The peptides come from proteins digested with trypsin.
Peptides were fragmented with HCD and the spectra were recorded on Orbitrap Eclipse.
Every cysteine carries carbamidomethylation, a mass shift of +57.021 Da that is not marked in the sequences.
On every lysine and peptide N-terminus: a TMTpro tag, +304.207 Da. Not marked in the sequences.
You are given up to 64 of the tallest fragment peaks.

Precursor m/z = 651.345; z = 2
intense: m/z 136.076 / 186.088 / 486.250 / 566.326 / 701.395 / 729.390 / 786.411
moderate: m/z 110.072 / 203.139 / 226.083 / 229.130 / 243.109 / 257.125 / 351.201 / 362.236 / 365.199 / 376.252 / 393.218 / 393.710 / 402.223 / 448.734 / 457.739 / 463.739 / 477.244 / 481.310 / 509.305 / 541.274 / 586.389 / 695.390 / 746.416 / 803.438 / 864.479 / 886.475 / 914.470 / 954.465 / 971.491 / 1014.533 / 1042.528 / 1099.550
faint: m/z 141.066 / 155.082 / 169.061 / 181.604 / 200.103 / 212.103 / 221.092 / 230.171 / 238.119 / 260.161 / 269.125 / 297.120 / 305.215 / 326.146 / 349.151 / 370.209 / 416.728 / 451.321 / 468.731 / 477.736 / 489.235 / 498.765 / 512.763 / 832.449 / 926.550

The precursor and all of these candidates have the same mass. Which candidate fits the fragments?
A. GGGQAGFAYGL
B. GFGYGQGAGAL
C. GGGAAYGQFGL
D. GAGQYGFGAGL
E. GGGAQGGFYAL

GFGYGQGAGAL, choice B. Compare the matched b and y ions: 1 for A, 11 for B, 1 for C, 3 for D and 3 for E.

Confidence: very high
Explained peaks:
| m/z | ion |
|---|---|
| 136.076 | imm Y |
| 186.088 | GQ internal |
| 200.103 | AGA internal |
| 203.139 | y2 |
| 221.092 | GY internal |
| 243.109 | GQG internal |
| 257.125 | QGA internal |
| 260.161 | y3 |
| 305.215 | intact tag |
| 349.151 | YGQ internal |
| 362.236 | b1 |
| 481.310 | a2 |
| 509.305 | b2 |
| 566.326 | b3 |
| 701.395 | a4 |
| 729.390 | b4 |
| 786.411 | b5 |
| 886.475 | a6 |
| 914.470 | b6 |
| 954.465 | b7-NH3 |
| 971.491 | b7 |
| 1014.533 | a8 |
| 1042.528 | b8 |
| 1099.550 | b9 |